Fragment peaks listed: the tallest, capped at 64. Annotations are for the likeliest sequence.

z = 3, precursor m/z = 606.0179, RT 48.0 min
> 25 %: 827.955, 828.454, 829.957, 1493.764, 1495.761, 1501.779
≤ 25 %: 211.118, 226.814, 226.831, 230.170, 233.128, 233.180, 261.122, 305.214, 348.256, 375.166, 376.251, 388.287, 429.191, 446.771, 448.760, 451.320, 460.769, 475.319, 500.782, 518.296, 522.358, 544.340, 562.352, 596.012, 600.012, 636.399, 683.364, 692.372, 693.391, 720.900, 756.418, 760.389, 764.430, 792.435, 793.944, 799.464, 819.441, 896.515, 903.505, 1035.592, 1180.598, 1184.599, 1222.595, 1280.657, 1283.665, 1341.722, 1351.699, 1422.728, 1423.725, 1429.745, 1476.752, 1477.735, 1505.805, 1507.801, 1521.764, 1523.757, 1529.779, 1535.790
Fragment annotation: 451.320 -> y1 +K[+304.2071]; 522.358 -> y2 +A; 636.399 -> y3 +N; 799.464 -> y4 +Y; 896.515 -> y5 +P; 448.760 -> y5++; 1341.722 -> y9; 720.900 -> y10++ +V; 376.251 -> b1 +[+304.2071]-A; 475.319 -> b2 +V; 562.352 -> b3 +S; 693.391 -> b4 +M; 764.430 -> b5 +A; 460.769 -> b6++ +R; 683.364 -> b10++; 1035.592 -> y6-NH3; 518.296 -> y6-NH3++; 544.340 -> b3-H2O; 903.505 -> b6-NH3; 500.782 -> b7-NH3++; 348.256 -> a1; 600.012 -> precursor-H2O+++; 305.214 -> tag ion
Ranking:
* [+304.2071]-AVSMARPYNAK[+304.2071] [99%]
Modified residues: a TMTpro tag on the N-terminus and a TMTpro tag on K11
Share of listed intensity explained: 19%
Bonds covered: 10 of 10
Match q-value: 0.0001
Order taken from the database: none

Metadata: The proteins had been digested by trypsin. Spectra were acquired on Orbitrap Fusion Lumos.